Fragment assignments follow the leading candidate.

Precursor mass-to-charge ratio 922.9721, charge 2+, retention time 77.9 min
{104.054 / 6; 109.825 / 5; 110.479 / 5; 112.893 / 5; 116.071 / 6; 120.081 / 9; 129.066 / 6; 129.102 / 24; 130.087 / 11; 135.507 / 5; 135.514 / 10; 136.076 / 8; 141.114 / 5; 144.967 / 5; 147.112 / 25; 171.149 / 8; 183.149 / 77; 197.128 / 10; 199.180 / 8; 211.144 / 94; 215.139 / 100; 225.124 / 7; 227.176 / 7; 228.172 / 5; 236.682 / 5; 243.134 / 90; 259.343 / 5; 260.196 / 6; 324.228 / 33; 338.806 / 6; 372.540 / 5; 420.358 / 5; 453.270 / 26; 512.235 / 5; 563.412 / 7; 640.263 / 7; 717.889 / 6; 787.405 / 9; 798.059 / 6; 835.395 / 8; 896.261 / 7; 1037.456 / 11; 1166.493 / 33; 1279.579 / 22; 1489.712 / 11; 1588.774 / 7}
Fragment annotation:
y1-H2O+ 129.102
y1-NH3+ 130.087
y1+ 147.112
int. LP-CO 183.149
int. IL-CO 199.180
int. LP 211.144
a2+ 215.139
b2-H2O+ 225.124
int. IL 227.176
y2-H2O+ 228.172
b2+ 243.134
int. ILP 324.228
b4+ 453.270
y7+ 835.395
y9+ 1037.456
y10+ 1166.493
y11+ 1279.579
y13+ 1489.712
Top candidate: EILPLIEDSSNC[Carbamidomethyl]DIVK [confident]
Elemental formula: C79H133N19O29S
Calculated mass: 1843.9237 Da
Error: +3.2 ppm
Bonds covered: 8 of 15
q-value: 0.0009
Source protein: Palmitoyltransferase ZDHHC13 (Zdhhc13, Q9CWU2)
Location: 40-55

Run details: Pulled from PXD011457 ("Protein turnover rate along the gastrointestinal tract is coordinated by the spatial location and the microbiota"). Species: Mus musculus. Experimental condition: fraction: SAX fraction pH 3. Peptides were generated by digestion with trypsin. Fragmentation: HCD.